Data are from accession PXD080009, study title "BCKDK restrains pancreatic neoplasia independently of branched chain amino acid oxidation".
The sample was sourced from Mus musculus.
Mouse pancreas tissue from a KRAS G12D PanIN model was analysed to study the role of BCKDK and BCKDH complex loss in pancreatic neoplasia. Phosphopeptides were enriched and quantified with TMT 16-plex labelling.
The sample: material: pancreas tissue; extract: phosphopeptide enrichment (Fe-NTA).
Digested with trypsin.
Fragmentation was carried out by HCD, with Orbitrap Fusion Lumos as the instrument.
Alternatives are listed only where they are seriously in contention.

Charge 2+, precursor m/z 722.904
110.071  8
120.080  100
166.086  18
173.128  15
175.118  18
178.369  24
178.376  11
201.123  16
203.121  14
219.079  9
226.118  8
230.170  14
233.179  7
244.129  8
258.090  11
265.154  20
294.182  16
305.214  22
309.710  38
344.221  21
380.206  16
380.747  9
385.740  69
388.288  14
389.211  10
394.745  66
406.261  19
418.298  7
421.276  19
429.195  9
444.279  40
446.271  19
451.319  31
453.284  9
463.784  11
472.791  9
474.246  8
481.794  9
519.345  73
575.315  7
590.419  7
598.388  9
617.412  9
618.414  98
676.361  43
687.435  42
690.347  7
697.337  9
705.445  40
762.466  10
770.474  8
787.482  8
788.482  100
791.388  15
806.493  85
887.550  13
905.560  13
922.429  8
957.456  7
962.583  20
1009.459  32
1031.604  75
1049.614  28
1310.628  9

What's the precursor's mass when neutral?
1443.793 Da. Working: subtract the proton mass 1.00728 from the m/z, then multiply by 2.

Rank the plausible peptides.
* (tmtpro)-TLVSTVGSMVF, 99%

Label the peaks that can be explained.
120.080 (imm(F)) | 166.086 (y1) | 173.128 (internal TV-28) | 201.123 (internal TV) | 219.079 (internal SM) | 226.118 (internal VGS-18) | 244.129 (internal VGS) | 265.154 (y2) | 305.214 (intact tag) | 406.261 (b1) | 519.345 (b2) | 590.419 (a3) | 618.414 (b3) | 687.435 (b4-18) | 705.445 (b4) | 788.482 (b5-18) | 806.493 (b5) | 887.550 (b6-18) | 905.560 (b6) | 962.583 (b7) | 1031.604 (b8-18) | 1049.614 (b8)

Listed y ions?
y1 and y2.

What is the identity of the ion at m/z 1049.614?
That's b8 at m/z 1049.614, in other words the first 8 residues (TLVSTVGS), charge 1+.

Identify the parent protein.
Ribosome-binding protein 1 (Rrbp1, Q99PL5), residues 855 to 865.

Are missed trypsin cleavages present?
Missed cleavages: none.